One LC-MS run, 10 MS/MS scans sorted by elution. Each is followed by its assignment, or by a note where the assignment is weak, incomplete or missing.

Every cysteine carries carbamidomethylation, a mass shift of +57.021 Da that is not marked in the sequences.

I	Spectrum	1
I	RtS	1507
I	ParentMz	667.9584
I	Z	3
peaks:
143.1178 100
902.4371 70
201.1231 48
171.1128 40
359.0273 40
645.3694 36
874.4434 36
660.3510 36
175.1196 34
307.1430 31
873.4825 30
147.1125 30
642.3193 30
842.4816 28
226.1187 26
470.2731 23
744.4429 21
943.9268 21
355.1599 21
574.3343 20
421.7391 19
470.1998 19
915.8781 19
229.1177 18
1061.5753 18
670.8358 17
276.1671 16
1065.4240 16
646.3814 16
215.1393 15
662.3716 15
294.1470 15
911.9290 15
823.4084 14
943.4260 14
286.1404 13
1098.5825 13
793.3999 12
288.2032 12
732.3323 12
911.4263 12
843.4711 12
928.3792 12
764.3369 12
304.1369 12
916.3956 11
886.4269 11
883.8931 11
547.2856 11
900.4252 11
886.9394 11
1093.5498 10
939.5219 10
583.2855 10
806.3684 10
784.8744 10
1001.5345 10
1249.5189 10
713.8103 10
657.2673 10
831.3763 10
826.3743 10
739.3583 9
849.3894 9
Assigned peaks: [(143.1178, "a2"), (147.1125, "y1"), (171.1128, "b2"), (286.1404, "b3"), (307.1430, "y2"), (355.1599, "b4-H2O"), (470.1998, "y3"), (583.2855, "y4"), (657.2673, "y10++"), (713.8103, "y11++"), (764.3369, "y12++"), (915.8781, "y15++"), (928.3792, "y7"), (1065.4240, "y8"), (1249.5189, "y10-CH4SO")]
Peptide call: GLDSTTLTM(+15.99)HDDDIYCK isolated at M+1 (near certain, 99%)
Share of listed intensity explained: 27%

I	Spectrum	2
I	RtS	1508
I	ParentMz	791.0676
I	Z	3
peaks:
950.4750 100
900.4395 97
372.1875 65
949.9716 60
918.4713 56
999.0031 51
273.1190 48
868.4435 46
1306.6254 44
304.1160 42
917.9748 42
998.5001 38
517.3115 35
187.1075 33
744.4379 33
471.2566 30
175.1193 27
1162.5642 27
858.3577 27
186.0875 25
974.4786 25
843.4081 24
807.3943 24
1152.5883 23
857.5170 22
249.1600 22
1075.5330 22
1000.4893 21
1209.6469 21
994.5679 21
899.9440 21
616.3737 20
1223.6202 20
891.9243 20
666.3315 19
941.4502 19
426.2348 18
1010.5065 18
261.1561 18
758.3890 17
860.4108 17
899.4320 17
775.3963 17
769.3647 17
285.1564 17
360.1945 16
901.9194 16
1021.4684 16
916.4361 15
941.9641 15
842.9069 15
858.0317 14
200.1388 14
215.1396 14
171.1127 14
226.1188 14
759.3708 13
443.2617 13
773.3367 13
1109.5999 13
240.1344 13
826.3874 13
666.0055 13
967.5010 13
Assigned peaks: [(175.1193, "y1"), (187.1075, "b2"), (226.1188, "b3-H2O"), (273.1190, "SGQ internal"), (285.1564, "GQV internal"), (372.1875, "b4"), (443.2617, "a5"), (471.2566, "b5"), (517.3115, "y4"), (616.3737, "y5"), (744.4379, "y6"), (807.3943, "y13++"), (857.5170, "y7"), (868.4435, "y15-CH4SO++"), (891.9243, "y15-NH3++"), (900.4395, "y15++"), (917.9748, "y16-CH4SO++"), (918.4713, "y16-CH4SO++ iso1"), (941.4502, "y16-NH3++"), (949.9716, "y16++"), (950.4750, "y16++ iso1"), (994.5679, "y8"), (1209.6469, "y10")]
Peptide call: VSGQVVGEM(+15.99)QETNHLQVTIQR isolated at M+2 (near certain, 99%)
Share of listed intensity explained: 51%

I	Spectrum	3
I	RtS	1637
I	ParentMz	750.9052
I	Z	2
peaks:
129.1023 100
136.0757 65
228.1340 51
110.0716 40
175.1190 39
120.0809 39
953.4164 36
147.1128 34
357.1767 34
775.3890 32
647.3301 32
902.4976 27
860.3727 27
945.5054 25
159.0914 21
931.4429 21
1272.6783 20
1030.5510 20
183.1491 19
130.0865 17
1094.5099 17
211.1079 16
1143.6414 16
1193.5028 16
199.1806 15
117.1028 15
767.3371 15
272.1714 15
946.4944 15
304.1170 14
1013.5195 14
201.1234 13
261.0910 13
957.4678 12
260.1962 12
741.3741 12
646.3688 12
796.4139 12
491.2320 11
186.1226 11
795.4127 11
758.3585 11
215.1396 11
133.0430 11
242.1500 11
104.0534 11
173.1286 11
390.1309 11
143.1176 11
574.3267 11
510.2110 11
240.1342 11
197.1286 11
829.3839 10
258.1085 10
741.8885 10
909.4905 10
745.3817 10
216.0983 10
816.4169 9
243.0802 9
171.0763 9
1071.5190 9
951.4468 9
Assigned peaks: [(129.1023, "y1-H2O"), (130.0865, "y1-NH3"), (147.1128, "y1"), (211.1079, "b2-NH3"), (228.1340, "b2"), (260.1962, "y2"), (357.1767, "b3"), (741.8885, "precursor-NH3++"), (902.4976, "y8"), (1013.5195, "y9-NH3"), (1030.5510, "y9"), (1143.6414, "y10"), (1272.6783, "y11")]
Peptide call: VQELQSQLNAEIK isolated at M+1 (near certain, 99%)
Share of listed intensity explained: 30%

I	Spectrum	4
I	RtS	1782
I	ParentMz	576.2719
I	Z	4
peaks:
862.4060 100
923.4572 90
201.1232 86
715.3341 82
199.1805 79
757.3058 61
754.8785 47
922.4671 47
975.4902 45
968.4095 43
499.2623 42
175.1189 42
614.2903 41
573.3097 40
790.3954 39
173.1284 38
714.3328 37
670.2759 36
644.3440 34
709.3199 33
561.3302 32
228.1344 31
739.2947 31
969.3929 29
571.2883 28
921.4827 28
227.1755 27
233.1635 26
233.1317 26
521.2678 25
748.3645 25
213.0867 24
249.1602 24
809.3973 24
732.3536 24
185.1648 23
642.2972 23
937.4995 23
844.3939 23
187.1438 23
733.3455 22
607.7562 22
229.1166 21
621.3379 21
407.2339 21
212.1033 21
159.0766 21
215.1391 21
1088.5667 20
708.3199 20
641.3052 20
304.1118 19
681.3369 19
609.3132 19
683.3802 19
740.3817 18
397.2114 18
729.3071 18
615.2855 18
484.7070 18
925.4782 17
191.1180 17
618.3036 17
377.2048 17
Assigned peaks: [(484.7070, "b9++"), (499.2623, "y5"), (571.2883, "PNVM(+15.99)I internal"), (607.7562, "b11++"), (609.3132, "y11-H2O++"), (614.2903, "y6"), (618.3036, "y11++"), (670.2759, "b6"), (715.3341, "y7"), (739.2947, "b7-H2O"), (757.3058, "b7"), (844.3939, "y8-H2O"), (862.4060, "y8"), (968.4095, "b9"), (975.4902, "y9"), (1088.5667, "y10")]
Peptide call: N(+0.98)GDRPESPNVM(+15.99)IIFTDGGTHK (very likely, 85%); alternatively other (long shot, 15%)
Share of listed intensity explained: 31%

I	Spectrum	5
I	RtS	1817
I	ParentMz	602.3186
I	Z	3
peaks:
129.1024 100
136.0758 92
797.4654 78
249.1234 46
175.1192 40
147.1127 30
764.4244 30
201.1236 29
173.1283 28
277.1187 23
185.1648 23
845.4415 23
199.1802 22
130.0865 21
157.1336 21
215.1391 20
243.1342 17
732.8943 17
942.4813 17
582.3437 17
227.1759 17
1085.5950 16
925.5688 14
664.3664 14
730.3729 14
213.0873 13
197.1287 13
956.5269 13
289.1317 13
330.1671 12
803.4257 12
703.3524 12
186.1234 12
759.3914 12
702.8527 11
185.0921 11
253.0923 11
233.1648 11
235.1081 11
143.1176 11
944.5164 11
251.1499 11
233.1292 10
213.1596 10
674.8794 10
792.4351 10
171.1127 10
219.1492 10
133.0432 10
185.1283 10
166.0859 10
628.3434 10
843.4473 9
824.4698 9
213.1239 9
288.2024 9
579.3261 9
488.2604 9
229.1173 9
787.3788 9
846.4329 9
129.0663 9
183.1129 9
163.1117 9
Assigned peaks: [(133.0432, "immonium C(cam)"), (175.1192, "y1"), (249.1234, "a2"), (277.1187, "b2"), (330.1671, "ESL internal"), (488.2604, "y4"), (664.3664, "y11++"), (764.4244, "y13++"), (797.4654, "y7"), (925.5688, "y8"), (1085.5950, "y9")]
Peptide call: FESLELCKPVLQQGR isolated at M+1 (near certain, 99%)
Share of listed intensity explained: 25%

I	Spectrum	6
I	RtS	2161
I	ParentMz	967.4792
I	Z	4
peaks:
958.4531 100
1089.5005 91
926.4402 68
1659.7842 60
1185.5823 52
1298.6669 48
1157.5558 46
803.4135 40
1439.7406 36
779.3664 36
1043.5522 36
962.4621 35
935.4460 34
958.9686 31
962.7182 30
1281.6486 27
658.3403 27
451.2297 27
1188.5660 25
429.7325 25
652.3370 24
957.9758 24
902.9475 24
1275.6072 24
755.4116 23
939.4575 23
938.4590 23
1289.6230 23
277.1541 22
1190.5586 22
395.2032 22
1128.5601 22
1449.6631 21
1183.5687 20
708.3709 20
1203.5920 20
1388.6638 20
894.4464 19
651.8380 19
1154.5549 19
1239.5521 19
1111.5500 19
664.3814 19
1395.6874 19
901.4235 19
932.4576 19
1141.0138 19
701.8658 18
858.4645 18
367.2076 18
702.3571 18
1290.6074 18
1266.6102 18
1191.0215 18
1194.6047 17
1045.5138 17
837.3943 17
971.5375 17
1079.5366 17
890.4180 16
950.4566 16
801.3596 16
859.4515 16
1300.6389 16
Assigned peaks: [(367.2076, "a4"), (395.2032, "b4"), (429.7325, "b9++"), (451.2297, "y3"), (664.3814, "b7"), (779.3664, "y6"), (858.4645, "b9"), (894.4464, "y14++"), (926.4402, "y7"), (962.4621, "precursor-H2O++++"), (962.7182, "precursor-NH3++++"), (971.5375, "b10"), (1089.5005, "y8"), (1157.5558, "y29+++"), (1188.5660, "y9"), (1266.6102, "y20-NH3++"), (1289.6230, "y10"), (1298.6669, "b13-H2O"), (1388.6638, "b25++"), (1449.6631, "y11"), (1659.7842, "y13")]
Peptide call: ASVHGLVGHLTEDNEDQFKKPLCTVYFNVDFER isolated at M+2 (likely, 65%); alternatively ASVHGLVGHLTEDN(+0.98)EDQFKKPLCTVYFNVDFER isolated at M+1 (long shot, 20%); alternatively other (long shot, 15%)

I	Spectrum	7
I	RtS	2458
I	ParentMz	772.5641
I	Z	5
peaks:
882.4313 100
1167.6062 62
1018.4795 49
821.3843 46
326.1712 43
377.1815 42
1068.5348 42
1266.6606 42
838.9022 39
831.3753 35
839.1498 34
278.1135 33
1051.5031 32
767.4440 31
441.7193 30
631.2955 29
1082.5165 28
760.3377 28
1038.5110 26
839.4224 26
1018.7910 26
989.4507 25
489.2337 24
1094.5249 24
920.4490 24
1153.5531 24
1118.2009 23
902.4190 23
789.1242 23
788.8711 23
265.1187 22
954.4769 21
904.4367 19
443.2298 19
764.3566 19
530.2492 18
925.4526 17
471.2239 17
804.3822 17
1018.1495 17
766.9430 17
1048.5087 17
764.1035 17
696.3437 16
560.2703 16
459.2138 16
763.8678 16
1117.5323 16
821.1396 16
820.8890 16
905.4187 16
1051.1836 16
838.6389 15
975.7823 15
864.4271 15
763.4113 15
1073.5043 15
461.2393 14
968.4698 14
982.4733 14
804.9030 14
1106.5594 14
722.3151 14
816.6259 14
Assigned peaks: [(326.1712, "b3-H2O"), (459.2138, "y3"), (489.2337, "b4-H2O"), (530.2492, "y4"), (560.2703, "b5-H2O"), (631.2955, "y5"), (696.3437, "y6-CH4SO"), (760.3377, "y6"), (763.8678, "y14-H2O++"), (764.3566, "y14-NH3++"), (831.3753, "y7"), (902.4190, "y8"), (905.4187, "y16++"), (925.4526, "y9-CH4SO"), (989.4507, "y9"), (1018.1495, "y26+++"), (1018.4795, "b9-H2O")]
Peptide call: ELTYAEVETDEQLRELEHQVQEAQSAAETAHM(+15.99)R isolated at M+1 (very likely, 85%); alternatively other (long shot, 15%)
Share of listed intensity explained: 26%

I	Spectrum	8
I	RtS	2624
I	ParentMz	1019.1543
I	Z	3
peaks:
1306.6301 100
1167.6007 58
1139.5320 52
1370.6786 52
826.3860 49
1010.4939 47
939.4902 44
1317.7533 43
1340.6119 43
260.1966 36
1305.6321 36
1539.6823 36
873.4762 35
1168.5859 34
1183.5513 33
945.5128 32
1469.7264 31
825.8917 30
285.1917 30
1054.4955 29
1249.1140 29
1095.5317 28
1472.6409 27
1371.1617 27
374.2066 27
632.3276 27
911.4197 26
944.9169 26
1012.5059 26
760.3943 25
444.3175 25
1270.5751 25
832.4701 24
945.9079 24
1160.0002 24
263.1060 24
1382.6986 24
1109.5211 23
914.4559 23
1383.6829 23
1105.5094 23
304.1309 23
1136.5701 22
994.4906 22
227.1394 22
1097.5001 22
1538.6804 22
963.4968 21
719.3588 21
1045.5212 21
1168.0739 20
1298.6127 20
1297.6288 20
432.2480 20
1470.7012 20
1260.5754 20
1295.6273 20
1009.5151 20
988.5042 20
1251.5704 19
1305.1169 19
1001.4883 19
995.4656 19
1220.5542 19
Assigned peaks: [(432.2480, "y4"), (632.3276, "y6"), (760.3943, "y7"), (873.4762, "y8"), (911.4197, "b9"), (1010.4939, "b10"), (1139.5320, "b11"), (1167.6007, "y10"), (1270.5751, "b12"), (1382.6986, "y12"), (1469.7264, "y13"), (1472.6409, "b14")]
Peptide call: SVTLHDSGNVEMSDLSSQFFLQAEDIGK isolated at M+1 (very likely, 90%)
Share of listed intensity explained: 21%

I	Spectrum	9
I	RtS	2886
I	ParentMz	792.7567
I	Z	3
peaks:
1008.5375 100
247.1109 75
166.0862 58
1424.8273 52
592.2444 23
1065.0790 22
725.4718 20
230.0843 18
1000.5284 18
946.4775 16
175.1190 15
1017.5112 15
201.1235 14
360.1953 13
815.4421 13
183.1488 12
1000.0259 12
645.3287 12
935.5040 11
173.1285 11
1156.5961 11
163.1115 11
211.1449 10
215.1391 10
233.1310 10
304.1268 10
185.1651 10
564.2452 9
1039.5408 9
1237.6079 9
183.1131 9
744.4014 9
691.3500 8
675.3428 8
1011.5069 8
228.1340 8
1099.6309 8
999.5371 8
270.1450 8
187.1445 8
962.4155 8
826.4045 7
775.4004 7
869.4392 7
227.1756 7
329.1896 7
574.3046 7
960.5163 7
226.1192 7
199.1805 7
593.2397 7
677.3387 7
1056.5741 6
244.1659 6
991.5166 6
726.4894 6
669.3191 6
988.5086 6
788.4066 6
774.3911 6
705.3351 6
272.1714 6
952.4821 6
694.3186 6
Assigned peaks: [(175.1190, "y1"), (183.1131, "b2-CH4SO"), (247.1109, "b2"), (272.1714, "y2"), (329.1896, "y3"), (360.1953, "b3"), (592.2444, "PQDNH internal"), (725.4718, "y7"), (999.5371, "y18-H2O++"), (1000.0259, "y18-NH3++"), (1000.5284, "y18-NH3++ iso1"), (1008.5375, "y18++"), (1056.5741, "y19-NH3++"), (1065.0790, "y19++"), (1424.8273, "y13")]
Peptide call: VM(+15.99)IPQDNHPEVNFIGLLIGPR isolated at M+1 (very likely, 90%)
Share of listed intensity explained: 44%

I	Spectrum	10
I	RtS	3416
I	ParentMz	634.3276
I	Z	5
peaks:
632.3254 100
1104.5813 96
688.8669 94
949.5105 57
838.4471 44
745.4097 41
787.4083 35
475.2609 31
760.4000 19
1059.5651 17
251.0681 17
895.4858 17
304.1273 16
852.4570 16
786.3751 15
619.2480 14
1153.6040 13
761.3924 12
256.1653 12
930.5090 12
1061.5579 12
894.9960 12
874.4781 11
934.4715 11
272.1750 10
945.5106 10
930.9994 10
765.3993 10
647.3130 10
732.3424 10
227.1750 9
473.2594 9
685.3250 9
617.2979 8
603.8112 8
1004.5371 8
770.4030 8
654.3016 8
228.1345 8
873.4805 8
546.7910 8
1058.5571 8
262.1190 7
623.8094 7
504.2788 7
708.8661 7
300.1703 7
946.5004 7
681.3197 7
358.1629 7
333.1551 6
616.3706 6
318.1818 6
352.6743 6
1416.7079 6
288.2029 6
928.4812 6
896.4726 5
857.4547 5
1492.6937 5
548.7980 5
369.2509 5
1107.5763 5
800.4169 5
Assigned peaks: [(227.1750, "IL internal"), (228.1345, "NL internal"), (262.1190, "NF internal"), (272.1750, "IW-CO internal"), (300.1703, "IW internal"), (358.1629, "VEE internal"), (473.2594, "y8++"), (546.7910, "y9++"), (603.8112, "y10++"), (619.2480, "b6"), (623.8094, "y11-NH3++"), (632.3254, "y11++"), (688.8669, "y12++"), (745.4097, "y13++"), (838.4471, "y14++"), (894.9960, "y15++"), (928.4812, "y8-NH3"), (930.5090, "y16++"), (945.5106, "y8"), (1061.5579, "y18++"), (1492.6937, "b14")]
Peptide call: DKCGSAISNLN(+0.98)FAIWILGNFGTVEEVRR (toss-up, 50%); alternatively DKCGSAISNLNFAIWILGNFGTVEEVRR isolated at M+1 (long shot, 35%); alternatively other (long shot, 15%)

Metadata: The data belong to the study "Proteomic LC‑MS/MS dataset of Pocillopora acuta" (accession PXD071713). Derived from Pocillopora acuta. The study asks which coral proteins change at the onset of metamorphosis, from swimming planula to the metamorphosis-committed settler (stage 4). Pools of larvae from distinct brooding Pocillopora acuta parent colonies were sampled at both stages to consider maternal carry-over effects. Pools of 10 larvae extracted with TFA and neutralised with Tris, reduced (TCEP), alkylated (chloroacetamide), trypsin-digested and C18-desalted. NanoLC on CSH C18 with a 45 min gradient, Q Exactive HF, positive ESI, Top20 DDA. Sample conditions: material: whole larvae (pool of 10); time: stage 4 settler. Proteolysis was carried out with trypsin. Precursors were fragmented using HCD; instrument: Q Exactive HF.